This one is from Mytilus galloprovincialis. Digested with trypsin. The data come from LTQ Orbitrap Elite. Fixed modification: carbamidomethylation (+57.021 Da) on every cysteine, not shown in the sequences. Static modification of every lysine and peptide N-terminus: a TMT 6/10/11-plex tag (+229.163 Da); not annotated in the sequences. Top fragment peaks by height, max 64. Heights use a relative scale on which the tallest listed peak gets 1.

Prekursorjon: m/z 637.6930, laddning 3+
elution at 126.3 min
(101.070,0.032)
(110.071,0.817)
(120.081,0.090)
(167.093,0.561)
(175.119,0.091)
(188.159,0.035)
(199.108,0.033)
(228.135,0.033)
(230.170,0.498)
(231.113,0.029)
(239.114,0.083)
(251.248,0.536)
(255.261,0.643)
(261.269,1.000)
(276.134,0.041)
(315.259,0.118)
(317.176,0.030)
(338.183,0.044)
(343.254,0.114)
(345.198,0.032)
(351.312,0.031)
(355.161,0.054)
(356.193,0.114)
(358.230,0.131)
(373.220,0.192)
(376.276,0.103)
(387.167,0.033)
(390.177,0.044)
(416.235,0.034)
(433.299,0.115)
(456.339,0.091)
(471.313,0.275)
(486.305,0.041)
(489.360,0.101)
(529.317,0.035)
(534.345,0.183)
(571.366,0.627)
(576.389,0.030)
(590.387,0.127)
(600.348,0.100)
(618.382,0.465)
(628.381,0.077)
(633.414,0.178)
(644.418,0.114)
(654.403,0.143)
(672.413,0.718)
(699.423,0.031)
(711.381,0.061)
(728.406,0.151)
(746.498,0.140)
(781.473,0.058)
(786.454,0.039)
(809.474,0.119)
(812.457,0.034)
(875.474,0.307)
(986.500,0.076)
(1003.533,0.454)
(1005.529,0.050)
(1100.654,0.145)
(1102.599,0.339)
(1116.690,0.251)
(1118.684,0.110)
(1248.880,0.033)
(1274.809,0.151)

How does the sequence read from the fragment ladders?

The precursor appears at m/z 637.6930 with charge 3+; its neutral mass is 1910.057 Da.

For the y series, read from the C-terminus and start from water plus a proton (19.018):
y1 175.119: +156.101 = R
y3 373.220: +198.101 = possibly P + T (order not shown)
y4 486.305: +113.085 = L/I
y5 600.348: +114.043 = N
y6 728.406: +128.058 = Q
y7 875.474: +147.068 = F
y8 1003.533: +128.059 = Q
y9 1102.599: +99.066 = V
Going from the last y ion to the whole peptide (MH+): 808.47 = a stretch that the mass alone does not identify

b fragments, read from the N-terminus, starting with one proton (1.007):
b1 343.254: +342.247 = L/I with the terminal +229.16
b2 456.339: +113.085 = L/I
b3 571.366: +115.027 = D
b4 672.413: +101.047 = T
b5 809.474: +137.061 = H

Partial sequence: LLDTHVQFQNL<gap 198.101>R. Each L may be isoleucine.

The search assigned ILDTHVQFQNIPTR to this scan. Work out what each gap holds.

Gap 198.101 -> PT (198.100)
The whole peptide comes to 1910.058 Da, against 1910.057 measured.

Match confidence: very strong, 99%
Annotated peaks:
mz,ion
110.071,imm H
672.413,b4
571.366,b3
230.170,tag ion
1003.533,y8
1102.599,y9
875.474,y7
373.220,y3
728.406,y6
654.403,b4-H2O
809.474,b5
315.259,a1
356.193,y3-NH3
644.418,a4
343.254,b1
600.348,y5
175.119,y1
456.339,b2
120.081,imm F
239.114,internal TH
986.500,y8-NH3
711.381,y6-NH3
781.473,a5
338.183,internal THV
390.177,internal FQN
276.134,internal QF
486.305,y4
199.108,internal PT
228.135,internal VQ
101.070,imm Q